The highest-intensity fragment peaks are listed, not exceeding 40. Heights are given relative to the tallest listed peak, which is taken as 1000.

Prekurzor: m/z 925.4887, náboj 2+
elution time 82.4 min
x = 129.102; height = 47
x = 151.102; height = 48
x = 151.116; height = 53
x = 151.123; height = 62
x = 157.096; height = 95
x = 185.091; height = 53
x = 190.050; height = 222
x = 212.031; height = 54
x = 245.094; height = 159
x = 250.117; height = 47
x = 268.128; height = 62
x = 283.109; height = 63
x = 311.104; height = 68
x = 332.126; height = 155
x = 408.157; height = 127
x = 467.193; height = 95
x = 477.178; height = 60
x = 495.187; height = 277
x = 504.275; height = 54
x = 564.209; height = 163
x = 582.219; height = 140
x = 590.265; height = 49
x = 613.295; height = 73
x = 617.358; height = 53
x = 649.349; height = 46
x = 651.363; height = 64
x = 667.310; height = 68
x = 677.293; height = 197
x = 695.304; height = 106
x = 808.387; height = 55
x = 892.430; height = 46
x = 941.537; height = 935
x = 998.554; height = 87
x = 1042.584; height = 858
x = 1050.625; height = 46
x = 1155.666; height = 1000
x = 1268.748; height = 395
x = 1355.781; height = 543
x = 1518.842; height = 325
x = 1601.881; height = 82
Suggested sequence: SPM[+15.9949]YSIITPNILRLES
Confidence: 0.99
PTMs: oxidation on M3; Molecular formula: C82H136N20O26S; Error: -1.5 ppm; Explained intensity: 87%; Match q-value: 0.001; Source protein: Complement C3 (C3, P01024); Species: Homo sapiens; Neutral mass: 1848.963 Da; Residues the ladder does not order: S1-P2, P9-I11, R13-S16
Matched peaks: y10 at 1155.666, y8 at 941.537, y9 at 1042.584, y12 at 1355.781, y11 at 1268.748, y13 at 1518.842, b4 at 495.187, b6-H2O at 677.293, b5-H2O at 564.209, internal PM[+15.9949] at 245.094, b3 at 332.126, b5 at 582.219, internal PM[+15.9949]Y at 408.157, b6 at 695.304, a2 at 157.096, a4 at 467.193, y14-CH4SO at 1601.881, a6 at 667.310, internal M[+15.9949]Y at 311.104, internal M[+15.9949]Y-CO at 283.109, b3-CH4SO at 268.128, b4-H2O at 477.178, b7 at 808.387, y4 at 504.275, y5 at 617.358, b2 at 185.091

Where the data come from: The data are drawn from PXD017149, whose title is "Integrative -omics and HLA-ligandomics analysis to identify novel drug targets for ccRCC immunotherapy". The sample under study is from Homo sapiens. No digest: the peptides were measured without adding a protease. The measurements used LTQ Orbitrap as the mass spectrometer and HCD for fragmentation.